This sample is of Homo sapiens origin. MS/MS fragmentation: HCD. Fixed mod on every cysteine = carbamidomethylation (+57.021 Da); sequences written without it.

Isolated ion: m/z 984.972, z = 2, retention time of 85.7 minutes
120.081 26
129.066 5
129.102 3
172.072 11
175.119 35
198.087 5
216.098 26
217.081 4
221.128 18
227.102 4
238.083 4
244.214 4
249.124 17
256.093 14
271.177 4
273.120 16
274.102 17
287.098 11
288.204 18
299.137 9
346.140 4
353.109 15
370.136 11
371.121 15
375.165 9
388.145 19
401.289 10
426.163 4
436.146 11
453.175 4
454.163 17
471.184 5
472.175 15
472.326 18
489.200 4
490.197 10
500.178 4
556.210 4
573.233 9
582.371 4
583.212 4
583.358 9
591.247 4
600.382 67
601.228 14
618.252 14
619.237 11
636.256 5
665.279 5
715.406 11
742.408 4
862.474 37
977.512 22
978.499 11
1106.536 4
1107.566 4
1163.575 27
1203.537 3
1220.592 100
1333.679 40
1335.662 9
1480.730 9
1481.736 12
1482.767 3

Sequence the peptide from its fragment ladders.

Precursor (2+) at m/z 984.972: neutral mass 1967.929 Da.

y fragments, read from the C-terminus, starting with one water and one proton (19.018):
y1 175.119: +156.101 = R
y2 288.204: +113.085 = L/I
y3 401.289: +113.085 = L/I
y4 472.326: +71.037 = A
y5 600.382: +128.056 = Q
y6 715.406: +115.024 = D
y7 862.474: +147.068 = F
y8 977.512: +115.038 = D
y9 1106.536: +129.024 = E
y10 1163.575: +57.039 = G
y11 1220.592: +57.017 = G
y12 1333.679: +113.087 = L/I
y13 1480.730: +147.051 = F
Whole peptide (MH+) minus the last y ion: 488.21 = a stretch of undetermined residues

b ions: N-terminus first, starting mass one proton (1.007):
b2 216.098: +215.091 = a gap that could be N + T, or Q + S
b3 273.120: +57.022 = G
b4 388.145: +115.025 = D
b5 489.200: +101.055 = T
b6 636.256: +147.056 = F

Partial sequence: {215.091}GDTFLGGEDFDQALLR. L = Leu or Ile.

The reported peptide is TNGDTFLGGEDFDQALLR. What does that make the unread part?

The gap of 215.091 is TN, calculated 215.091.
Calculated mass 1967.922 Da; observed 1967.929 Da.

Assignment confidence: firm, 99%
Fragment assignments: y(11) (1220.592); y(5) (600.382); y(12) (1333.679); y(7) (862.474); y(1) (175.119); y(10) (1163.575); b(2) (216.098); imm. F (120.081); y(8) (977.512); b(4) (388.145); TF-CO internal (221.128); y(4) (472.326); y(2) (288.204); GDT internal (274.102); TF internal (249.124); b(3) (273.120); b(4)-NH3 (371.121); b(5)-NH3 (472.175); b(3)-NH3 (256.093); b(6)-H2O (618.252); y(13) isotope (1481.736); NGD internal (287.098); b(6)-NH3 (619.237); b(4)-H2O (370.136); y(6) (715.406); NG internal (172.072); y(3) (401.289); y(13) (1480.730); y(5)-NH3 (583.358); b(2)-H2O (198.087); b(5)-H2O (471.184); b(6) (636.256); y(9) (1106.536); b(5) (489.200); DT internal (217.081); y(2)-NH3 (271.177)